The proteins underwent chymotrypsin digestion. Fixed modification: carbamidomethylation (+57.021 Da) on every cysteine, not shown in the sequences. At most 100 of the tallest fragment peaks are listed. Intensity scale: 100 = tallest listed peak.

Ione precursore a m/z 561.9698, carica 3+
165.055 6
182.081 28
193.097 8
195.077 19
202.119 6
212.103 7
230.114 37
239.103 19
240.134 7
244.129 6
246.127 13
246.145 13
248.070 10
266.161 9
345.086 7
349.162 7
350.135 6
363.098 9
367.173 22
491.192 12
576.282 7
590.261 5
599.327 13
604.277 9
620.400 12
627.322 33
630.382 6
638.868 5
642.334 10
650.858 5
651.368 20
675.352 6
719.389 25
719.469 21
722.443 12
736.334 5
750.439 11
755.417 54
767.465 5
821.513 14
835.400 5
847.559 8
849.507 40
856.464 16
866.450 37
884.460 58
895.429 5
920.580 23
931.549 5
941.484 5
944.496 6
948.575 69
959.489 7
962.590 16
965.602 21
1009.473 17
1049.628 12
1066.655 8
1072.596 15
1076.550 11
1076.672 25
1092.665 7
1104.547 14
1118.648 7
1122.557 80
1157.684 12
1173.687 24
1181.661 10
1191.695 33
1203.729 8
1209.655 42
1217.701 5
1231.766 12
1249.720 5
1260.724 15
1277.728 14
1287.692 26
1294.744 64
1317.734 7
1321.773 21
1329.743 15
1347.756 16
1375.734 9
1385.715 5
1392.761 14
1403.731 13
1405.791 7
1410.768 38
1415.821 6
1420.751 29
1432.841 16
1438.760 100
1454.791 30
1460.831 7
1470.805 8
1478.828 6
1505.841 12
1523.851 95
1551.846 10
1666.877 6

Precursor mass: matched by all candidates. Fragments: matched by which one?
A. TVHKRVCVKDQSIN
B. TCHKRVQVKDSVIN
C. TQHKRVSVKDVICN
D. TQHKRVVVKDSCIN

D.

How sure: near certain
Fragment assignments:
mz,ion
202.12,a2
212.10,b2-H2O
230.11,b2
246.15,y2
345.09,DSC-H2O internal
349.16,b3-H2O
363.10,DSC internal
367.17,b3
491.19,KDSC internal
650.86,y11-NH3++
651.37,b5
719.39,y12-NH3++
722.44,a6
736.33,y6
750.44,b6
821.51,a7
835.40,y7
849.51,b7
920.58,a8
931.55,b8-NH3
948.58,b8
1076.67,b9
1173.69,b10-H2O
1191.70,b10
1260.72,b11-H2O
1317.73,y11
1410.77,a12
1420.75,b12-H2O
1438.76,b12
1454.79,y12
1523.85,a13
1551.85,b13